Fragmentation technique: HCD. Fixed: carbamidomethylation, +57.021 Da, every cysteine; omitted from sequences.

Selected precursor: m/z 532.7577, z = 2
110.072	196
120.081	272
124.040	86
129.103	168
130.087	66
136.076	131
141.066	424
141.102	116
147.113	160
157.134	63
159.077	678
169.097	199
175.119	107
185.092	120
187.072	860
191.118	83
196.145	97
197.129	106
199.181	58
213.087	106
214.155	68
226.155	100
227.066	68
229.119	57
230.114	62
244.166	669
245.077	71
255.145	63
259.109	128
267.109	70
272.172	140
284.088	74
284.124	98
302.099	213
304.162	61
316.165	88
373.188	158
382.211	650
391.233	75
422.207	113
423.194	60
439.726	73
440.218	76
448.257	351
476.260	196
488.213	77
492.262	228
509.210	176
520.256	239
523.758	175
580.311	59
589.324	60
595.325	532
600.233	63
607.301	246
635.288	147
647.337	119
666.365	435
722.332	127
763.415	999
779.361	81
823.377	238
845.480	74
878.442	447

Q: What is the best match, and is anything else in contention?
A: GEDPAFGFPK
Est. probability: 99%
Other contenders: -

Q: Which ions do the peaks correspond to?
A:
y(1): 147.113
y(2): 244.166
y(3): 391.233
y(4): 448.257
y(5): 595.325
y(6): 666.365
y(7): 763.415
y(7)^2: 382.211
y(8): 878.442
y(8)^2: 439.726
b(2): 187.072
b(3): 302.099
y(1)-H2O: 129.103
y(1)-NH3: 130.087
y(2)-H2O: 226.155
b(3)-H2O: 284.088
a(2): 159.077
internal-PA-CO: 141.102
internal-PA: 169.097
internal-DP-CO: 185.092
internal-DP: 213.087
internal-ED-H2O: 227.066
internal-ED: 245.077
internal-DPA: 284.124
internal-PAF: 316.165
internal-PAFG: 373.188
internal-PAFGF: 520.256
imm(F): 120.081